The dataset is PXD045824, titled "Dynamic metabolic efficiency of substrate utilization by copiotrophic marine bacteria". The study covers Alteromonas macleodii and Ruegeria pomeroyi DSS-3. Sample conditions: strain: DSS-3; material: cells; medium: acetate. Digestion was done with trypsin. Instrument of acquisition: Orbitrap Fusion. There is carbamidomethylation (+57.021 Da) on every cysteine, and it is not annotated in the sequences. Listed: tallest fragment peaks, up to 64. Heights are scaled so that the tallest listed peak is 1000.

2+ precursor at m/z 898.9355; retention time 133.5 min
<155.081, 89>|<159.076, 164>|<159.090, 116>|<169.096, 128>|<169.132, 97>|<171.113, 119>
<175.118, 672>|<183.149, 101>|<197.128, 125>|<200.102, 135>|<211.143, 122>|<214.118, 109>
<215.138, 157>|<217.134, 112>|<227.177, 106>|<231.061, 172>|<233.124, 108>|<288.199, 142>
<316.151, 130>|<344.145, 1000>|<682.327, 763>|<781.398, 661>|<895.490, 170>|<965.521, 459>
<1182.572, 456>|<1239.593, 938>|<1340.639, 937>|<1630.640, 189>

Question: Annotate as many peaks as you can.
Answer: {"y1": 175.118, "y2": 288.199, "y5": 682.327, "y6": 781.398, "y8": 965.521, "y10": 1182.572, "y11": 1239.593, "y12": 1340.639, "b2": 231.061, "b3": 344.145, "a3": 316.151, "int. TG": 159.076, "int. LT-H2O": 197.128, "int. LT": 215.138, "int. LL": 227.177}

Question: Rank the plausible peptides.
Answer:
- DDLLTGGCALVSCFIR (near certain)